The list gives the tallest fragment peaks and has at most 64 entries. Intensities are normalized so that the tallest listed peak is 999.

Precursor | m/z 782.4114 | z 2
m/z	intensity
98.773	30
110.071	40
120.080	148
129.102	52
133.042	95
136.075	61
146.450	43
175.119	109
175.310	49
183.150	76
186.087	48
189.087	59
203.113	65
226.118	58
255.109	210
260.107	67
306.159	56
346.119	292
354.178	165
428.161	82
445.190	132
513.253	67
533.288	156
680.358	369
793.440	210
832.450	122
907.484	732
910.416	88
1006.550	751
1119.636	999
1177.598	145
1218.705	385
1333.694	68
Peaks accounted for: 175.119 [y1 +R], 306.159 [y2 +M], 533.288 [y5 +GGI], 680.358 [y6 +F], 793.440 [y7 +I], 907.484 [y8 +N], 1006.550 [y9 +V], 1119.636 [y10 +L], 1218.705 [y11 +V], 186.087 [b2 +AN], 346.119 [b3 +C[Carbamidomethyl]], 445.190 [b4 +V], 428.161 [b4-NH3], 260.107 [int C[Carbamidomethyl]V], 120.080 [immonium F], 133.042 [immonium C(cam)]
Interpretation: ANC[Carbamidomethyl]VLVNIFGGIMR, very high, 99%
Modified residues: carbamidomethylation on C3; Molecular formula: C68H114N20O18S2; Error: +1.3 ppm; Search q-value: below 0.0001; Source protein: Succinate--CoA ligase [ADP-forming] subunit beta, mitochondrial (TGME49_309752, A0A125YHZ4); Observed mass: 1562.808 Da

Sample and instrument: The biological material was derived from Toxoplasma gondii ME49. Experimental condition: strain: ME49; extract: in-gel tryptic digest. The protease here was trypsin. Acquisition was done on Orbitrap Eclipse.